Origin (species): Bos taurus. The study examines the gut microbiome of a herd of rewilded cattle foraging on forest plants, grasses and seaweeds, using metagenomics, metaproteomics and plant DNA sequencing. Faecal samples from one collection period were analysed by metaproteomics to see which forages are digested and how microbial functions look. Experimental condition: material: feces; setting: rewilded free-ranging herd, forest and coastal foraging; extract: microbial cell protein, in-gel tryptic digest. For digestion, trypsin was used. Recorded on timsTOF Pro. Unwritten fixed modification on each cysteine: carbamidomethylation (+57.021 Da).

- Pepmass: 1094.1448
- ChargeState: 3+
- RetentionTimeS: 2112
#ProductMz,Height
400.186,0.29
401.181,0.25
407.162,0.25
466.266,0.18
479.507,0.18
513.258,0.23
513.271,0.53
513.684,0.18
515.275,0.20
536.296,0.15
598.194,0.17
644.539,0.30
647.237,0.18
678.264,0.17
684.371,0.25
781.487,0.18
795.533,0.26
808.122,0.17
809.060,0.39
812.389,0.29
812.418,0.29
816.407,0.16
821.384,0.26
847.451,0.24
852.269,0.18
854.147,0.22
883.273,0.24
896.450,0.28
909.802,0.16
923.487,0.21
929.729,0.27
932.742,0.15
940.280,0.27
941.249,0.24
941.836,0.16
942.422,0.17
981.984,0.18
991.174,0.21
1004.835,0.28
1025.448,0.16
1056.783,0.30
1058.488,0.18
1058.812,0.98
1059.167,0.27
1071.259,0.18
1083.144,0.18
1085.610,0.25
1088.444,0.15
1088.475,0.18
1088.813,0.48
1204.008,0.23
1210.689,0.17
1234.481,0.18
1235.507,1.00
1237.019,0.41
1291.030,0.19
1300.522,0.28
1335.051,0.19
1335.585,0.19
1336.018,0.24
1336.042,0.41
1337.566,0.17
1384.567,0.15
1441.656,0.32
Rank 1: NADVLVAEPNPTGNDGPYTEQM[Dioxidation]GGCGEKGDR
How sure: 0.35
Could also be: another sequence or form (0.65)
What each peak is:
ion	m/z
y12 2+	678.264
y25 2+	1335.051
y26 2+	1384.567
b4	400.186
b5	513.271
b8	812.418
y24-NH3 2+	1291.030
precursor-NH3 3+	1088.475
precursor-NH3 3+ isotope	1088.813